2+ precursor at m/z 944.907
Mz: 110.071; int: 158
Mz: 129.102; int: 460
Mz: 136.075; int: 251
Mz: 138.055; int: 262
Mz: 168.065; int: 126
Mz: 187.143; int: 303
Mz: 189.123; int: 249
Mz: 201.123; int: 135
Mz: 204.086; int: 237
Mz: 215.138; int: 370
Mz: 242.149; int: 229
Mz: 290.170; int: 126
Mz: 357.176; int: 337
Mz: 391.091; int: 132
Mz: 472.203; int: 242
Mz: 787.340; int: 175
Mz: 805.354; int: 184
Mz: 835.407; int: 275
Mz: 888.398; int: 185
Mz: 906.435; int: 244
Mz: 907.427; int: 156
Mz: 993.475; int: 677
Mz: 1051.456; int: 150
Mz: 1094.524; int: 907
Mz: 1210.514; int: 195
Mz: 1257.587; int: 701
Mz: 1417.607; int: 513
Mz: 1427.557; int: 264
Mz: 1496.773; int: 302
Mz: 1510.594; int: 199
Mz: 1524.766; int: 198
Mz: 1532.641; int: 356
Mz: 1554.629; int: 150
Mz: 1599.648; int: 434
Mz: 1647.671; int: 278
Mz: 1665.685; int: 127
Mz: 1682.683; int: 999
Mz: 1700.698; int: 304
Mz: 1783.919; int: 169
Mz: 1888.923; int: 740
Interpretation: AGIDDC(cam)YTSARGC(cam)TATLG
Confidence: secure
Other possibilities: none
PTMs: carbamidomethylation on C6 and carbamidomethylation on C13; Formula: C75H121N23O30S2; Theoretical neutral mass: 1887.8091 Da; Matched intensity: 69%; Observed mass: 1887.799 Da
Ions assigned:
Mz: 110.071; int: 158; assignment: ?
Mz: 129.102; int: 460; assignment: ?
Mz: 136.075; int: 251; assignment: immonium Y
Mz: 138.055; int: 262; assignment: ?
Mz: 168.065; int: 126; assignment: ?
Mz: 187.143; int: 303; assignment: internal TL-CO
Mz: 189.123; int: 249; assignment: y2
Mz: 201.123; int: 135; assignment: ?
Mz: 204.086; int: 237; assignment: ?
Mz: 215.138; int: 370; assignment: internal TL
Mz: 242.149; int: 229; assignment: b3
Mz: 290.170; int: 126; assignment: y3
Mz: 357.176; int: 337; assignment: b4
Mz: 391.091; int: 132; assignment: internal DDC(cam)
Mz: 472.203; int: 242; assignment: b5
Mz: 787.340; int: 175; assignment: ?
Mz: 805.354; int: 184; assignment: ?
Mz: 835.407; int: 275; assignment: y8
Mz: 888.398; int: 185; assignment: ?
Mz: 906.435; int: 244; assignment: y9
Mz: 907.427; int: 156; assignment: ?
Mz: 993.475; int: 677; assignment: y10
Mz: 1051.456; int: 150; assignment: ?
Mz: 1094.524; int: 907; assignment: y11
Mz: 1210.514; int: 195; assignment: b11
Mz: 1257.587; int: 701; assignment: y12
Mz: 1417.607; int: 513; assignment: y13
Mz: 1427.557; int: 264; assignment: b13
Mz: 1496.773; int: 302; assignment: ?
Mz: 1510.594; int: 199; assignment: b14-H2O
Mz: 1524.766; int: 198; assignment: ?
Mz: 1532.641; int: 356; assignment: y14
Mz: 1554.629; int: 150; assignment: ?
Mz: 1599.648; int: 434; assignment: b15
Mz: 1647.671; int: 278; assignment: y15
Mz: 1665.685; int: 127; assignment: ?
Mz: 1682.683; int: 999; assignment: b16-H2O
Mz: 1700.698; int: 304; assignment: b16
Mz: 1783.919; int: 169; assignment: ?
Mz: 1888.923; int: 740; assignment: ?

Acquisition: The sample was taken from Mus musculus. The sample: extract: 80% acetonitrile supernatant, HLB solid phase extraction, reduced and alkylated peptides. Protease digestion: not performed. Spectra were acquired on Q Exactive.